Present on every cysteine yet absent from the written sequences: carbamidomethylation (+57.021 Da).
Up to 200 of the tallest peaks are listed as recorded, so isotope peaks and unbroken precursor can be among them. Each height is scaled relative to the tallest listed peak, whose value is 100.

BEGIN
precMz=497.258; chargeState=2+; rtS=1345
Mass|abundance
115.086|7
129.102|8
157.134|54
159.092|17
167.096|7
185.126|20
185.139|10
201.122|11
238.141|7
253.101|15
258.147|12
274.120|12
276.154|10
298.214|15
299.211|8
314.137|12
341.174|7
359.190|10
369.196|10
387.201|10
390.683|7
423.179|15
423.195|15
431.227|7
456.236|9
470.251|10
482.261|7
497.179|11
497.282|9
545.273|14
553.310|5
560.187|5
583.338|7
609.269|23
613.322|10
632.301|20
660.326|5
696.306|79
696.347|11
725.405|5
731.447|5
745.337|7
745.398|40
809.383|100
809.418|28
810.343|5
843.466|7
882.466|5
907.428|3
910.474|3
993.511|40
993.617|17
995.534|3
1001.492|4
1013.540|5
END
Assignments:
129.102 → y1-H2O
157.134 → a2
159.092 → immonium W
185.126 → b2
201.122 → internal IS
258.147 → y2-H2O
274.120 → internal SW
276.154 → y2
298.214 → b3
359.190 → y3-CH4SO
387.201 → internal ISW
423.195 → y3
545.273 → y4-CH4SO
553.310 → b5-H2O
609.269 → y4
632.301 → y5-CH4SO
696.306 → y5
809.383 → y6
993.511 → p
Ranking:
  AIISWM(+15.99)EK (high, 99%)
Modifications: oxidation on M6
Formula: C45H72N10O13S
Calculated monoisotopic mass: 992.5001 Da
Explained intensity: 59%
Bond coverage: 5 of 7
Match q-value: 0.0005
Measured neutral mass: 992.501 Da
Order not shown by the fragments: A1-I2, E7-K8

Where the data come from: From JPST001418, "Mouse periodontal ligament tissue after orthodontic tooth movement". The material is from Mus musculus. The sample: strain: C57BL/6J; material: periodontal ligament, distal side (tension); treatment: none (contralateral control molar); time: 14 days. Cleavage enzyme: trypsin. Instrument = TripleTOF 5600.